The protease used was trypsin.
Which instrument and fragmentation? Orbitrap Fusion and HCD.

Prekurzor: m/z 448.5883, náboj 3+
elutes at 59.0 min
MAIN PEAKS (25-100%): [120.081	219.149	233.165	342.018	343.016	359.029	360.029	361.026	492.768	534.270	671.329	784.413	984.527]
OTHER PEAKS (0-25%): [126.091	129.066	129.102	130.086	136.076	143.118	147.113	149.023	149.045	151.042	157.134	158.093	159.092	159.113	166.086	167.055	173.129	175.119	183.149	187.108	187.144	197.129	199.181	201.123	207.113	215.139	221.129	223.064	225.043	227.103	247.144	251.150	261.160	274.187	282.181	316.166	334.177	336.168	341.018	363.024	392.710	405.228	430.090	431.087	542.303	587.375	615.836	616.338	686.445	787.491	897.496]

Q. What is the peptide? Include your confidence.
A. IFVSLLHEMVR
Certainty: very high, 99%

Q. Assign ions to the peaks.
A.
175.119 → y_1
274.187 → y_2
405.228 → y_3
534.270 → y_4
671.329 → y_5
336.168 → y_5++
784.413 → y_6
392.710 → y_6++
897.496 → y_7
984.527 → y_8
492.768 → y_8++
542.303 → y_9++
615.836 → y_10++
261.160 → b_2
158.093 → y_1-NH3
233.165 → a_2
159.113 → internal VS-CO
173.129 → internal SL-CO
187.108 → internal VS
201.123 → internal SL
219.149 → internal FV-CO
247.144 → internal FV
251.150 → internal LH
316.166 → internal FVS-H2O
334.177 → internal FVS
120.081 → F immonium
616.338 → y_10++ isotope

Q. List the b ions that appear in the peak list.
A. b2.

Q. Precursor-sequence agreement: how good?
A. The error is 0.0 ppm, given a calculated m/z of 448.5883.

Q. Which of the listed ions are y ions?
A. y1, y2, y3, y4, y5, y6, y7, y8, y9 and y10.

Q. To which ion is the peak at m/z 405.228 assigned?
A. The ion y_3 gives the peak at m/z 405.228; it corresponds to the last 3 residues (MVR), charge 1+.